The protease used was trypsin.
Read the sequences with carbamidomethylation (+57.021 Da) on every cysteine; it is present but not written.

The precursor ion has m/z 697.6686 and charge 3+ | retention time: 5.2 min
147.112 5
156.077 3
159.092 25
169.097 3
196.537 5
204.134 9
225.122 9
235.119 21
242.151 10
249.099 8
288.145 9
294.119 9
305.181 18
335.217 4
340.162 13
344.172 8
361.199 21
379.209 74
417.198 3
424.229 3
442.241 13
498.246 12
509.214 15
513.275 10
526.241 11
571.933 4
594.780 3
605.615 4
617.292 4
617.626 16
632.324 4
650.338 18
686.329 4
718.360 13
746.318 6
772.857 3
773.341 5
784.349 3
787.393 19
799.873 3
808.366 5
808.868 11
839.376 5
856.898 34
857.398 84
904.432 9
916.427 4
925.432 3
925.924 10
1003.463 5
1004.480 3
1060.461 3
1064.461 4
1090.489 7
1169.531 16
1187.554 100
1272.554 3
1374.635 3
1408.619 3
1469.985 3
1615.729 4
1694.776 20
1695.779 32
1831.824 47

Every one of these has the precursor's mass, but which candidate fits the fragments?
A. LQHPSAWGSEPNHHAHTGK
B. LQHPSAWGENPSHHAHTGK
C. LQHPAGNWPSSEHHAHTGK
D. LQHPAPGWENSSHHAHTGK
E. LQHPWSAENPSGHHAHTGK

C, peptide LQHPAGNWPSSEHHAHTGK. Matched b and y ions: 13 for A, 13 for B, 20 for C, 14 for D and 13 for E.

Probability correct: 0.99
Peaks accounted for: 147.11: y1 | 204.13: y2 | 305.18: y3 | 442.24: y4 | 513.28: y5 | 650.34: y6 | 787.39: y7 | 916.43: y8 | 1003.46: y9 | 1090.49: y10 | 1187.55: y11 | 772.86: y14(2+) | 1615.73: y15 | 808.37: y15(2+) | 856.90: y16(2+) | 925.43: y17(2+) | 242.15: b2 | 379.21: b3 | 718.36: b7 | 904.43: b8 | 424.23: y4-18 | 632.32: y6-18 | 1169.53: y11-18 | 1694.78: y16-18 | 1695.78: y16-17 | 1831.82: y17-18 | 225.12: b2-17 | 361.20: b3-18 | 169.10: internal-PA | 235.12: internal-HP | 340.16: internal-PAGN | 526.24: internal-PAGNW | 159.09: imm W